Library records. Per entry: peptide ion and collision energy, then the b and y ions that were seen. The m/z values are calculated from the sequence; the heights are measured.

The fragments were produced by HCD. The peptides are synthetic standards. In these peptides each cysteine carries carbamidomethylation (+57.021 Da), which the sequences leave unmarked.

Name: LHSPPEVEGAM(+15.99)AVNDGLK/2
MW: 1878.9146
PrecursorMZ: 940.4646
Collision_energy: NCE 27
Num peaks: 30
147.113 20 y1
251.150 370 b2
317.218 80 y3
338.182 330 b3
432.245 20 y4
546.288 50 y5
645.357 20 y6
661.330 10 b6
716.394 20 y7
723.351 70 y14++
760.399 30 b7
771.877 999 y15++
810.870 10 b16++
815.393 230 y16++
863.429 20 y8
867.412 10 b17++
883.923 70 y17++
889.441 30 b8
934.466 20 y9
991.488 70 y10
1120.530 80 y11
1164.535 10 b11
1219.599 30 y12
1334.641 20 b13
1348.641 20 y13
1445.694 130 y14
1542.747 350 y15
1563.711 20 b15
1629.779 200 y16
1733.816 10 b17

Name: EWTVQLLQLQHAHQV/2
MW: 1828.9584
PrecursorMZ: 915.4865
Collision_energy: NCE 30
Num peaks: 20
246.145 110 y2
316.129 410 b2
383.204 320 y3
417.177 490 b3
454.241 190 y4
591.300 539 y5
644.304 210 b5
657.867 230 y11++
707.402 190 y12++
719.358 290 y6
757.388 330 b6
757.926 300 y13++
792.918 130 b13++
832.442 549 y7
856.947 150 b14++
870.472 230 b7
960.501 559 y8
1073.585 999 y9
1186.669 739 y10
1314.728 679 y11

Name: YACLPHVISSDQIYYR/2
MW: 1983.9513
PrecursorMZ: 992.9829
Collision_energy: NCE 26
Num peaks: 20
175.119 70 y1
338.182 30 y2
395.138 659 b3
501.246 110 y3
508.222 220 b4
690.849 100 y11++
739.375 999 y12++
742.388 270 y5
795.917 150 y13++
841.403 440 b7
875.933 280 y14++
911.451 40 y15++
944.447 120 y7
954.487 290 b8
1031.479 509 y8
1144.563 739 y9
1243.632 430 y10
1380.691 110 y11
1477.743 819 y12
1484.720 40 b13

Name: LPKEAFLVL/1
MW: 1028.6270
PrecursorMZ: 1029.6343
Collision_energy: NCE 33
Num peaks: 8
211.144 120 b2
339.239 220 b3
468.282 440 b4
539.319 290 b5
686.387 999 b6
799.471 629 b7
898.540 470 b8
916.550 70 y8

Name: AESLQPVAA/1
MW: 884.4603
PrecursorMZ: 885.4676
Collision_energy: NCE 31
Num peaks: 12
161.092 90 y2
201.087 320 b2
260.160 90 y3
288.119 559 b3
357.213 999 y4
401.203 190 b4
485.272 60 y5
529.262 130 b5
626.314 50 b6
685.388 20 y7
725.383 30 b7
796.420 30 b8

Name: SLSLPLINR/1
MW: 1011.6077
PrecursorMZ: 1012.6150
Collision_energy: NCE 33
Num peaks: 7
175.119 999 y1
288.155 420 b3
289.162 280 y2
401.239 240 b4
611.376 340 b6
612.383 679 y5
725.467 380 y6

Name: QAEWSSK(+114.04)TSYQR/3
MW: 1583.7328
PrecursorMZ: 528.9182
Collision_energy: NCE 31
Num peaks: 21
175.119 120 y1
200.103 70 b2
233.624 10 y3++
277.140 10 y4++
303.178 120 y2
327.664 20 y5++
329.146 60 b3
448.733 160 y6++
466.241 280 y3
492.249 150 y7++
515.225 20 b4
535.765 130 y8++
553.273 709 y4
602.257 20 b5
628.805 120 y9++
654.321 999 y5
693.326 30 y10++
728.844 10 y11++
896.458 70 y6
983.490 60 y7
1070.522 60 y8

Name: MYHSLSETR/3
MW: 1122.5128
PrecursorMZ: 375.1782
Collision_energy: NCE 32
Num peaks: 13
175.119 260 y1
246.624 20 y4++
260.105 20 b4++
276.167 999 y2
405.209 270 y3
415.212 280 y7++
432.170 170 b3
492.241 819 y4
496.743 30 y8++
519.202 60 b4
605.325 210 y5
692.357 739 y6
829.416 30 y7

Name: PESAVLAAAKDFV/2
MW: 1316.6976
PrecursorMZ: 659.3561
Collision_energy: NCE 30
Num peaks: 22
118.086 80 y1
227.103 999 b2
265.155 150 y2
314.135 579 b3
385.172 749 b4
484.240 719 b5
508.277 340 y4
527.282 639 b11++
579.314 440 y5
597.324 260 b6
600.817 210 b12++
650.351 679 y6
668.361 190 b7
721.388 679 y7
739.398 140 b8
810.436 150 b9
834.472 779 y8
933.540 240 y9
1004.578 70 y10
1053.557 120 b11
1091.609 390 y11
1220.652 100 y12

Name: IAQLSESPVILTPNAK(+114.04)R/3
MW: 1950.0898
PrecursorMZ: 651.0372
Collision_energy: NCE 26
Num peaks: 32
175.119 20 y1
185.128 90 b2
313.187 310 b3
350.198 310 y5++
400.722 140 y6++
417.257 20 y2
426.271 80 b4
457.264 30 y7++
488.294 20 y3
513.303 30 b5
513.806 30 y8++
602.337 40 y4
611.867 150 y10++
642.346 40 b6
655.383 100 y11++
699.390 999 y5
719.904 50 y12++
729.378 70 b7
763.420 160 y13++
800.437 430 y6
819.962 150 y14++
826.430 20 b8
883.992 50 y15++
913.521 260 y7
919.510 50 y16++
925.499 180 b9
1026.605 90 y8
1038.583 110 b10
1125.674 10 y9
1151.667 20 b11
1222.727 50 y10
1309.759 10 y11